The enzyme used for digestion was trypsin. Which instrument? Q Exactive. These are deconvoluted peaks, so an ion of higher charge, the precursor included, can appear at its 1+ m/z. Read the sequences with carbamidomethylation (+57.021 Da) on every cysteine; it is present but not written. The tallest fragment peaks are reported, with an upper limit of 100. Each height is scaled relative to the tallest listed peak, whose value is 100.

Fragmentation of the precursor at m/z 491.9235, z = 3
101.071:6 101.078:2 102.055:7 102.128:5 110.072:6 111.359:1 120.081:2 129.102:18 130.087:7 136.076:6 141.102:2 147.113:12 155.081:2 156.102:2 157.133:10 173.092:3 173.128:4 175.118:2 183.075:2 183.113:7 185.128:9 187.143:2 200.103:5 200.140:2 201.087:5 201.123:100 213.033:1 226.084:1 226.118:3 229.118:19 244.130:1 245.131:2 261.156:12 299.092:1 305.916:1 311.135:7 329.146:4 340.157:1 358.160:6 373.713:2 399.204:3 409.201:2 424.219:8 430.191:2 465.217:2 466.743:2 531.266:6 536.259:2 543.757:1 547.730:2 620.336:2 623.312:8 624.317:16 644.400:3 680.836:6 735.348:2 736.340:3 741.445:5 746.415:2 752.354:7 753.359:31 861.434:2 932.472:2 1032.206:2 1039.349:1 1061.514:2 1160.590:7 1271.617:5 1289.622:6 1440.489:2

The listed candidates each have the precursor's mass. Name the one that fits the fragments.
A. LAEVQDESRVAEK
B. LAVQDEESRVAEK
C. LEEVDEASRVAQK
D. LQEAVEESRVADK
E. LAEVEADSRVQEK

E
Matches (b and y ions) = 7 for A, 4 for B, 2 for C, 2 for D and 12 for E.

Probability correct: 0.99
Matched peaks:
- 101.07: imm(Q)
- 102.06: imm(E)
- 129.10: y1-H2O+
- 130.09: y1-NH3+
- 147.11: y1+
- 157.13: a2+
- 185.13: b2+
- 373.71: y6++
- 466.74: y8++
- 531.27: y9++
- 680.84: y12++
- 746.42: y6+
- 861.43: y7+
- 932.47: y8+
- 1061.51: y9+
- 1160.59: y10+
- 1271.62: y11-H2O+
- 1289.62: y11+